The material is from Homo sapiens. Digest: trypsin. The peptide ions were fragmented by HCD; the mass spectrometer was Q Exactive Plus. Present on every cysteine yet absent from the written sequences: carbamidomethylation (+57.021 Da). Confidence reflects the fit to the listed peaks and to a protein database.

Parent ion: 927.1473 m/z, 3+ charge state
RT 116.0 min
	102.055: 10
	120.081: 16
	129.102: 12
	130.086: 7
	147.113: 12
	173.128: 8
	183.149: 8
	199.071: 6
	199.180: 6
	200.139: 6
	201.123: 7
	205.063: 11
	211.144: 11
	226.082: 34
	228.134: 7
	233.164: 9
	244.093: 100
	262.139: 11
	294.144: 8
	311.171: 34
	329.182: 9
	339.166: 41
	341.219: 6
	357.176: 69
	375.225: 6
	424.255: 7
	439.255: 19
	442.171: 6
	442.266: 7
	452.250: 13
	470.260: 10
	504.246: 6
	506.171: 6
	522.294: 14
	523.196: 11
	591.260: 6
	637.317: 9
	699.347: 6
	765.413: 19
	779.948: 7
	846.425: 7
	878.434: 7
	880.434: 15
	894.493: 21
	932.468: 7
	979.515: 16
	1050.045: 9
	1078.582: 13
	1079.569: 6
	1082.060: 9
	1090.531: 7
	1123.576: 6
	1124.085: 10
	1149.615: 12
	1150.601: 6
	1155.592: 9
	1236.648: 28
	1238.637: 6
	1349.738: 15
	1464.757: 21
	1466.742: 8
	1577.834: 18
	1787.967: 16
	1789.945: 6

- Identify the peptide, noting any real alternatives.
    ENILFGM(ox)GNPLLDISAVVDKDFLDK (99%)

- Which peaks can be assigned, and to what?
  147.113: y1, 262.139: y2, 375.225: y3, 522.294: y4, 637.317: y5, 765.413: y6, 880.434: y7, 979.515: y8, 1078.582: y9, 1149.615: y10, 1236.648: y11, 1349.738: y12, 1464.757: y13, 1577.834: y14, 1787.967: y16, 894.493: y16 2+, 1082.060: y20 2+, 1155.592: y21 2+, 244.093: b2, 357.176: b3, 470.260: b4, 129.102: y1-H2O, 130.086: y1-NH3, 226.082: b2-H2O, 339.166: b3-H2O, 452.250: b4-H2O, 102.055: a1, 329.182: a3, 442.266: a4, 173.128: internal IS-CO, 183.149: internal PL-CO, 200.139: internal NI-CO, 201.123: internal IS, 205.063: internal GM(ox), 211.144: internal PL, 228.134: internal NI, 341.219: internal NIL, 439.255: internal PLLD, 120.081: F immonium

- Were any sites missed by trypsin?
  Yes, 1: after K20.